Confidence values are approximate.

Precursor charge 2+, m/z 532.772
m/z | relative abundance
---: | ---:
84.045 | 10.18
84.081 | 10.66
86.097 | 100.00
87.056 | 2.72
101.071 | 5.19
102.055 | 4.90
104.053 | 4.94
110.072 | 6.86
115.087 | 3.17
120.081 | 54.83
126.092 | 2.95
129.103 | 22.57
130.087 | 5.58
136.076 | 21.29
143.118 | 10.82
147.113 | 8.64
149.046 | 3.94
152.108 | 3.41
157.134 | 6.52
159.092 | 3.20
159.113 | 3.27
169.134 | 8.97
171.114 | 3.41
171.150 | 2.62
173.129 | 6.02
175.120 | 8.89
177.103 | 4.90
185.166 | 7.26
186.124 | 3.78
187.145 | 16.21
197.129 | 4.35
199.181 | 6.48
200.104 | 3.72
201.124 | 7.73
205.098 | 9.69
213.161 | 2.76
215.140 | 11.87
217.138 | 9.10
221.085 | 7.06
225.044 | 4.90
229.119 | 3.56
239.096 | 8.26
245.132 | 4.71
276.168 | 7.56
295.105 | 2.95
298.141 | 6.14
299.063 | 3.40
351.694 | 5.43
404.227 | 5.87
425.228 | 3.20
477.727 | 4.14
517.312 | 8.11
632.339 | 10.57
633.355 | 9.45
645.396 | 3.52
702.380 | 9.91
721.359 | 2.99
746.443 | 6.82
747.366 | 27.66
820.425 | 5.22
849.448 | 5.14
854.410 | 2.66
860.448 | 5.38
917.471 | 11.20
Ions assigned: 175.120 (y1 +R), 276.168 (y2 +T), 404.227 (y3 +Q), 517.312 (y4 +I), 632.339 (y5 +D), 747.366 (y6 +D), 860.448 (y7 +I), 917.471 (y8 +G), 205.098 (b2 +FG), 177.103 (a2), 143.118 (internal GI-CO), 171.114 (internal GI), 201.124 (internal ID-CO), 229.119 (internal ID), 84.045 (Q-NH3 immonium), 86.097 (L/I immonium), 101.071 (Q immonium), 120.081 (F immonium)
Possible sequences: {"FGIDDIQTR": "near certain"}
Mods: none | Elemental formula: C46H73N13O16 | Monoisotopic mass: 1063.5298 Da | Share of listed intensity explained: 50% | Bonds covered: 8 of 8 | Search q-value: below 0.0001 | Observed mass: 1063.529 Da

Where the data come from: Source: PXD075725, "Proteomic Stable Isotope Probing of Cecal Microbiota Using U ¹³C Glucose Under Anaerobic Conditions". Proteins extracted from anaerobic cultures, FASP trypsin digestion (30 kDa filters), desalted; 1 µg peptides on XSelect CSH C18 nanoLC, 90 min gradient, Orbitrap Fusion DDA, HCD MS2 at 30,000 resolution, 5 m/z isolation window. Sample conditions: organism: mouse cecal microbiota; treatment: 100% U-13C glucose labelling; medium: deoxygenated M9 medium with 0.3 g/L sodium thioglycolate; setting: anaerobic incubation. Proteolysis was carried out with trypsin. Mass spectrometer: Orbitrap Fusion Lumos. Fragmentation method: HCD.